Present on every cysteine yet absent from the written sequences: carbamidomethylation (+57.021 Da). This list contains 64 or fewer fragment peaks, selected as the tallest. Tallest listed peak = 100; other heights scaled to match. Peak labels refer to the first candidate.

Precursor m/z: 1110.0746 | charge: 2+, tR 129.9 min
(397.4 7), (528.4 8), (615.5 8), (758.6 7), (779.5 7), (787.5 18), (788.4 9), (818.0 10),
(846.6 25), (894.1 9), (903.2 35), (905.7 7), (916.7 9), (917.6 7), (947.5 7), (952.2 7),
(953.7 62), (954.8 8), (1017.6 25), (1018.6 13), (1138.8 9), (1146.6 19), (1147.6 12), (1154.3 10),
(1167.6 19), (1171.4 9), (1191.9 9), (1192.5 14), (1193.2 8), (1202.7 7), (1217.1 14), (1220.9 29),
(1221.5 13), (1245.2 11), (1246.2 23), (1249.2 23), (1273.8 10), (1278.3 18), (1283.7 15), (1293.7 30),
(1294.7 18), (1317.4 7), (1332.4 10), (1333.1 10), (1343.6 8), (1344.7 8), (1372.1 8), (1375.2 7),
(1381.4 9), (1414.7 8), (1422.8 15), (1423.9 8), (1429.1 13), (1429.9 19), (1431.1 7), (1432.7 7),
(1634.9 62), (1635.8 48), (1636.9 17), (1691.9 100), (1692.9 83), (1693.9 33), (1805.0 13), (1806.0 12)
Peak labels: 397.4 b4-H2O | 528.4 b5 | 615.5 y5 | 779.5 b8-H2O | 787.5 y7 | 788.4 y7 M+1 | 818.0 y14++ | 846.6 y15++ | 894.1 y16-H2O++ | 903.2 y16++ | 916.7 y8 | 953.7 y17++ | 1017.6 y9 | 1018.6 y9 M+1 | 1146.6 y10 | 1147.6 y10 M+1 | 1202.7 b11 | 1293.7 y11 | 1294.7 y11 M+1 | 1414.7 b13-H2O | 1422.8 y12 | 1423.9 y12 M+1 | 1432.7 b13 | 1634.9 y14 | 1635.8 y14 M+1 | 1691.9 y15 | 1692.9 y15 M+1 | 1805.0 y16 | 1806.0 y16 M+1
Top hit: LSLTLGPDEFETEGDEIIIK - high
Mods: none
Elemental formula: C99H159N21O36
Theoretical neutral mass: 2218.1257 Da
Precursor mass error: +4.0 ppm
Matched intensity: 61%
Bond coverage: 11 of 19
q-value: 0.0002
Organism: Bdellovibrio bacteriovorus
Precursor neutral mass: 2218.135 Da

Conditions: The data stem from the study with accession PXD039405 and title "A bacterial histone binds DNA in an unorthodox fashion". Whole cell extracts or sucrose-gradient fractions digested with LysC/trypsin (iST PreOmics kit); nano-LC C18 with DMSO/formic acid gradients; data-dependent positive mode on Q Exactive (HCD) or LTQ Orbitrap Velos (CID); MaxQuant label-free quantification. The sample: organism: Bdellovibrio bacteriovorus; material: cells; extract: sucrose gradient top fraction (soluble cytosolic proteins); method: LTQ Orbitrap Velos, CID, 120 min stepped gradient. Digest: trypsin. Dissociation method: CID. Expect fragment mass errors of up to 0.5 m/z.